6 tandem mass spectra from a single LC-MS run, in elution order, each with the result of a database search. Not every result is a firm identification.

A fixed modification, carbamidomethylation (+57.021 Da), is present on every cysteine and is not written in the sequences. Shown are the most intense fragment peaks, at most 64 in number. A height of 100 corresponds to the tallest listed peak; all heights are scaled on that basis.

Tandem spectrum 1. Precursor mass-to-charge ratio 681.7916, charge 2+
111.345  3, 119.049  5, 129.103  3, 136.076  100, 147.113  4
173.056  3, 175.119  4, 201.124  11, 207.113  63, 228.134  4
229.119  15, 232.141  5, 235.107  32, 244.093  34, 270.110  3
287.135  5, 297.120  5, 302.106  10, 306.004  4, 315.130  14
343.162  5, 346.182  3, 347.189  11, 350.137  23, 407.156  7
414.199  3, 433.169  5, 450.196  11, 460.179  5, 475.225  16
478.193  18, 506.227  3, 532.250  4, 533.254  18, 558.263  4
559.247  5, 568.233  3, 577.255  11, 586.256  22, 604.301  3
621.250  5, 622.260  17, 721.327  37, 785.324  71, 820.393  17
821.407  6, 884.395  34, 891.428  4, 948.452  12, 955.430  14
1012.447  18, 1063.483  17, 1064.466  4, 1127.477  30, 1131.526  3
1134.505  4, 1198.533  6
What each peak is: 175.119 y1 | 232.141 y2 | 346.182 y3 | 475.225 y4 | 622.260 y5 | 785.324 y6 | 884.395 y7 | 955.430 y8 | 1012.447 y9 | 1127.477 y10 | 235.107 b2 | 350.137 b3 | 407.156 b4 | 478.193 b5 | 577.255 b6 | 558.263 y5-CH4SO | 721.327 y6-CH4SO | 820.393 y7-CH4SO | 891.428 y8-CH4SO | 948.452 y9-CH4SO | 1063.483 y10-CH4SO | 460.179 b5-H2O | 559.247 b6-H2O | 207.113 a2 | 450.196 a5 | 173.056 internal DG | 228.134 internal GAV | 244.093 internal EN | 315.130 internal ADGA | 343.162 internal DGAV | 136.076 imm. Y
Peptide candidates:
  YADGAVYM[+15.9949]ENGR isolated at M+1 (0.99)

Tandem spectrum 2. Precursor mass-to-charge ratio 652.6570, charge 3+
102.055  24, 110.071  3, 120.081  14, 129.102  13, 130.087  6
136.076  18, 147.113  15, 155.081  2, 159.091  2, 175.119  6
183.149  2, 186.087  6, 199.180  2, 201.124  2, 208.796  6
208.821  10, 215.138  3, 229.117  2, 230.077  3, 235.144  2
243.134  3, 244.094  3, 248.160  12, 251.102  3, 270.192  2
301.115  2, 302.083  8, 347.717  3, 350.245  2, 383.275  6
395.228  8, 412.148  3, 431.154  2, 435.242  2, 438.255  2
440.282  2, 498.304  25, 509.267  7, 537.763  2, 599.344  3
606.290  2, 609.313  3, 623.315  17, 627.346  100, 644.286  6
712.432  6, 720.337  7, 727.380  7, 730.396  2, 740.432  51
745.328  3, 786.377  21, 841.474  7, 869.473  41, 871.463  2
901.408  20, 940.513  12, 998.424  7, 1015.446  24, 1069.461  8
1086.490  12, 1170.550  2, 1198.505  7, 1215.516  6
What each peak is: 147.113 y1 | 248.160 y2 | 395.228 y3 | 509.267 y4 | 623.315 y5 | 786.377 y6 | 901.408 y7 | 1015.446 y8 | 1086.490 y9 | 1215.516 y10 | 270.192 b2 | 383.275 b3 | 498.304 b4 | 627.346 b5 | 740.432 b6 | 869.473 b7 | 435.242 b7++ | 940.513 b8 | 129.102 y1-H2O | 130.087 y1-NH3 | 606.290 y5-NH3 | 998.424 y8-NH3 | 1069.461 y9-NH3 | 1198.505 y10-NH3 | 720.337 y12-H2O++ | 712.432 a6 | 841.474 a7 | 186.087 internal AN | 201.124 internal LD-CO | 215.138 internal EI-CO | 229.117 internal LD | 230.077 internal ND | 243.134 internal EI | 301.115 internal AND | 102.055 imm. E | 120.081 imm. F | 136.076 imm. Y
Peptide candidates:
  RILDEIEANDYNNFTK isolated at M+1 (0.99)

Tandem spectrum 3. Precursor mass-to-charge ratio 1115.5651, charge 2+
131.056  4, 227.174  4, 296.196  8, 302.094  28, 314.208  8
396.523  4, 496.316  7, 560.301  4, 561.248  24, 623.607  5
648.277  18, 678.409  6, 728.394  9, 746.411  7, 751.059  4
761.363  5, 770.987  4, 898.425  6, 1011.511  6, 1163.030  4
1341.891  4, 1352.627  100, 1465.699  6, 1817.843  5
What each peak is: 561.248 y4 | 648.277 y5 | 761.363 y6 | 898.425 y7 | 1011.511 y8 | 1352.627 y11 | 1465.699 y12 | 227.174 b2 | 314.208 b3 | 296.196 b3-H2O | 496.316 b5-H2O | 746.411 b7-H2O
Peptide candidates:
  ILSVTYSIPEDLHLSPECR isolated at M+1 (0.99)

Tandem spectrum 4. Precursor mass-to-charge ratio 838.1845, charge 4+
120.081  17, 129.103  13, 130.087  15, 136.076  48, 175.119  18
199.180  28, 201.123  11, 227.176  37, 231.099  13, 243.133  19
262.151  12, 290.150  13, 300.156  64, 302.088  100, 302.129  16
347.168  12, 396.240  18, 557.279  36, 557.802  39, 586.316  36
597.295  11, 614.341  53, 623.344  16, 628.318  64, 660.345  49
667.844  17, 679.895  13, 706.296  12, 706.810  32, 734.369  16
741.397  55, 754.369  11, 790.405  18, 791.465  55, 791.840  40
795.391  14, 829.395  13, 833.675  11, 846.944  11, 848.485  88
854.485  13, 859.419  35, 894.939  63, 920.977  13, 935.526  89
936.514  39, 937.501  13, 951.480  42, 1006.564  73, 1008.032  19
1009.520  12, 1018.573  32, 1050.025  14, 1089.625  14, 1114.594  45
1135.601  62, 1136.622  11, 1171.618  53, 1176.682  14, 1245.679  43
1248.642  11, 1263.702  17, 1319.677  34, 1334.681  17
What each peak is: 175.119 y1 | 262.151 y2 | 557.279 y5 | 628.318 y6 | 741.397 y7 | 854.485 y8 | 1114.594 y10 | 557.802 y10++ | 1171.618 y11 | 586.316 y11++ | 1334.681 y12 | 667.844 y12++ | 231.099 b2 | 302.129 b3 | 795.391 b14++ | 859.419 b15++ | 894.939 b16++ | 951.480 b17++ | 1008.032 b18++ | 833.675 precursor-NH3++++ | 136.076 imm. Y
Peptide candidates:
  TEAIKDDRPEYASLQAILYGPYLLAGHTSR isolated at M+1 (0.99)

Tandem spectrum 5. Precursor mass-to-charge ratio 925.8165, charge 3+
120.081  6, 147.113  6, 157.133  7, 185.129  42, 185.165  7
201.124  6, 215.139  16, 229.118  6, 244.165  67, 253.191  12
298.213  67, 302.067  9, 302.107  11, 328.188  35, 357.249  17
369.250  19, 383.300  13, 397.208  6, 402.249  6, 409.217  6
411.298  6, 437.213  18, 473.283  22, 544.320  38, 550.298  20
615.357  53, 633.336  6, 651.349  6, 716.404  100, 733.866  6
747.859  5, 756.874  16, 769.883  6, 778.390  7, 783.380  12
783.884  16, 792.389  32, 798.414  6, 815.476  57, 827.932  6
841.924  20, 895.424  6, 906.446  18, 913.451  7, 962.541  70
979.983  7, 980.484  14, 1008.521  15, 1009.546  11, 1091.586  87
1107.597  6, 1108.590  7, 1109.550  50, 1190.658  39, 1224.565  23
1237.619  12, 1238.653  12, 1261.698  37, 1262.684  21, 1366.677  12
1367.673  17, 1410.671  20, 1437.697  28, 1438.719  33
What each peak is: 402.249 y3 | 473.283 y4 | 544.320 y5 | 615.357 y6 | 716.404 y7 | 815.476 y8 | 962.541 y9 | 1091.586 y10 | 1190.658 y11 | 1261.698 y12 | 437.213 b4 | 550.298 b5 | 651.349 b6 | 798.414 b7 | 913.451 b8 | 756.874 b13++ | 792.389 b14++ | 841.924 b15++ | 906.446 b16++ | 979.983 b17++ | 633.336 b6-H2O | 895.424 b8-H2O | 747.859 b13-H2O++ | 783.380 b14-H2O++ | 783.884 b14-NH3++ | 215.139 a2 | 409.217 a4 | 157.133 internal LA-CO | 185.129 internal LA | 201.124 internal VT | 229.118 internal VE | 120.081 imm. F | 980.484 b17++ isotope
Peptide candidates:
  EIGHLTFDKDDQLAVEFVTAAANIR isolated at M+2 (0.99)

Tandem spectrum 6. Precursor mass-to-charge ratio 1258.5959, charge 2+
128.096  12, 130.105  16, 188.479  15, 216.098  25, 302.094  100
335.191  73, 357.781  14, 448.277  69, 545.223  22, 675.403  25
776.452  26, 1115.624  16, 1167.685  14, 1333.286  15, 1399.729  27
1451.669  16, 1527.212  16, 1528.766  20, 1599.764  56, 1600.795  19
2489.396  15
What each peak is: 335.191 y3 | 448.277 y4 | 675.403 y6 | 776.452 y7 | 1399.729 y12 | 1528.766 y13 | 1599.764 y14 | 216.098 b2 | 545.223 b5
Peptide candidates:
  TNEAENGSIAEAM[+15.9949]EYLTNILSTK isolated at M+1 (0.75)
  TNEAEN[+0.9840]GSIAEAM[+15.9949]EYLTNILSTK (0.15)
Either deamidation, or the instrument picked a heavier isotope.

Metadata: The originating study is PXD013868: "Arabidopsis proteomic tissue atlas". Sample from Arabidopsis thaliana. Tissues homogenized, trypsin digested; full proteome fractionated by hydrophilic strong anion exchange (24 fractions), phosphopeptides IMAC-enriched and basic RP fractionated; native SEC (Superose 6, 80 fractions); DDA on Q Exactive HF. Sample details: strain: Columbia-0; genotype: wild type. Digestion: trypsin. The instrument in this experiment was Q Exactive HF; ions were fragmented by HCD.